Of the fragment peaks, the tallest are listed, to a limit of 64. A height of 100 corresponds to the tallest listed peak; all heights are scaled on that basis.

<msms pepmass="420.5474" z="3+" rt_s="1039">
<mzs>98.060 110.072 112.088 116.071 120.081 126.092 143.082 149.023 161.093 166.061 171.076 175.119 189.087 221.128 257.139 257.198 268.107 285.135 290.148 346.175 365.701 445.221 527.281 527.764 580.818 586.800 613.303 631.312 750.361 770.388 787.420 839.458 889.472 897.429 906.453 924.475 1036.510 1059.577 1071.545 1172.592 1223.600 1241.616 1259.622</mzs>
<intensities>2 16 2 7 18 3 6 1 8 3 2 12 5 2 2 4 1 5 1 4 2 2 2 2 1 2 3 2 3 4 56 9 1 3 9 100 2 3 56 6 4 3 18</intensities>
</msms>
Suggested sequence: STFHGGQVRDR
Conf.: very strong
Modified residues: none; Error: +2.9 ppm; Intensity explained: 80%; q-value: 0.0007; Observed mass: 1258.620 Da; Order not fixed by the main ion series: G6-R9
Identified fragments: y1 = 175.119 | y2 = 290.148 | y6 2+ = 365.701 | y7 = 787.420 | y8 = 924.475 | y9 = 1071.545 | y10 = 1172.592 | y10 2+ = 586.800 | b2 = 189.087 | y7-NH3 = 770.388 | y9-NH3 2+ = 527.764 | b2-H2O = 171.076 | a2 = 161.093 | prec = 1259.622 | internal FH-CO = 257.139 | internal FH = 285.135 | imm H = 110.072 | imm R-NH3 = 112.088 | imm F = 120.081

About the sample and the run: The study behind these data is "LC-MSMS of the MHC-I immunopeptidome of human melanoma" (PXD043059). Source organism: Homo sapiens. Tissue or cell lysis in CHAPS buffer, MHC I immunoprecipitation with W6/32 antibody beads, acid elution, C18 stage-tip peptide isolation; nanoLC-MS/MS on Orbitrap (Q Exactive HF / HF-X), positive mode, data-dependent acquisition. Sample details: extract: MHC class I immunoprecipitated peptides. The experiment did not involve protease digestion of the sample.